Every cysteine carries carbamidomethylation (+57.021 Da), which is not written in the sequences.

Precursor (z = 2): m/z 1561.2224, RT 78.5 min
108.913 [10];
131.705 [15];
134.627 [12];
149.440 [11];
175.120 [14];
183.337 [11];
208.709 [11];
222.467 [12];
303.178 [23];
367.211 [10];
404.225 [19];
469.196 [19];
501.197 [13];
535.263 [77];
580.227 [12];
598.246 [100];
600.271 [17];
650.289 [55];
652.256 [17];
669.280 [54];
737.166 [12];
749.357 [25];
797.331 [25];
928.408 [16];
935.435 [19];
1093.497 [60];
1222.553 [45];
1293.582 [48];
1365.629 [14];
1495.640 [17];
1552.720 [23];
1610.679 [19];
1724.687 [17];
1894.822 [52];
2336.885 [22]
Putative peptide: QSVGNEAEIWLGLNDMAAEGTWVDMTGAR
Certainty: highly likely, 90%
Calculated monoisotopic mass: 3120.4281 Da | Explained intensity: 75% | Bonds covered: 13 of 28 | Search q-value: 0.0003 | Protein match: Tetranectin (CLEC3B, P05452) | Residues: 123-151 | Taxon: Homo sapiens | Order not shown by the fragments: Q1-L11, G12-N14, M16-A17, G20-T21, G27-A28
Interpreted peaks:
y1 175.120
y3 303.178
y4 404.225
b5-NH3 469.196
y5 535.263
b6-NH3 598.246
y6 650.289
b7-NH3 669.280
y7 749.357
b8-H2O 797.331
y8 935.435
y10 1093.497
y11 1222.553
y12 1293.582
y14 1495.640
precursor-NH3 2+ 1552.720
y15 1610.679
y18 1894.822

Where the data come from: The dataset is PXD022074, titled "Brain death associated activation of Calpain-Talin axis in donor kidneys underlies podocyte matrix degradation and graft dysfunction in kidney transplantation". Biological source: Homo sapiens. Experimental condition: run type: fraction series; material: kidney cortex biopsy, pooled; fraction: gel slice 20. Protease used: trypsin. Instrument = Q Exactive HF.